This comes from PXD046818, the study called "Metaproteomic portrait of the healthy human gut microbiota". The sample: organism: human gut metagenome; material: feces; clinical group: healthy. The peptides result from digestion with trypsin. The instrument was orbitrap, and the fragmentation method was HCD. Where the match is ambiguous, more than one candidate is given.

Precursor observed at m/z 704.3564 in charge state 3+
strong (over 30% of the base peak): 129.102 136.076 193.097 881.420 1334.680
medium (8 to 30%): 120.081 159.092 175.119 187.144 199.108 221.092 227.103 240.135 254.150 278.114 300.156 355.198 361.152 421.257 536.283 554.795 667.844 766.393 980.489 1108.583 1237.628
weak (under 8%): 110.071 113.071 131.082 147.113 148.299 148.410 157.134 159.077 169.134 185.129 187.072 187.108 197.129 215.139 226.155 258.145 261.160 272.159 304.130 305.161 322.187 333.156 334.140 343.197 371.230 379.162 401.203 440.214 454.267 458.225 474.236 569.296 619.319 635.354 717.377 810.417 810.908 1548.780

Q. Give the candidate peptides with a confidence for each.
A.
- GYGTLADVPEKVDMVDVFR - high

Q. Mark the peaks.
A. 120.081 [F immonium], 131.082 [internal GT-CO], 136.076 [Y immonium], 157.134 [internal LA-CO], 159.077 [internal GT], 169.134 [internal VP-CO], 175.119 [y1+], 185.129 [internal LA], 187.072 [internal AD], 187.144 [internal TL-CO], 193.097 [a2+], 197.129 [internal VP], 199.108 [internal PE-CO], 215.139 [internal TL], 221.092 [b2+], 227.103 [internal PE], 240.135 [internal EK-H2O], 254.150 [internal GTL-H2O], 258.145 [internal EK], 272.159 [internal GTL], 278.114 [b3+], 300.156 [internal LAD], 305.161 [y2-NH3+], 322.187 [y2+], 343.197 [internal KVD], 355.198 [internal PEK], 361.152 [b4-H2O+], 379.162 [b4+], 401.203 [internal TLAD], 421.257 [y3+], 454.267 [internal VPEK], 474.236 [b5-H2O+], 536.283 [y4+], 554.795 [y9++], 569.296 [internal PEKVD], 619.319 [y10++], 635.354 [y5+], 667.844 [y11++], 717.377 [y12++], 766.393 [y6+], 810.417 [y14++], 881.420 [y7+], 980.489 [y8+], 1108.583 [y9+], 1237.628 [y10+], 1334.680 [y11+], 1548.780 [y13+]

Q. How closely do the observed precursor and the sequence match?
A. The error is +3.3 ppm relative to the theoretical m/z of 704.3541.

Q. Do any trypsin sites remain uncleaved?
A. 1: after K11.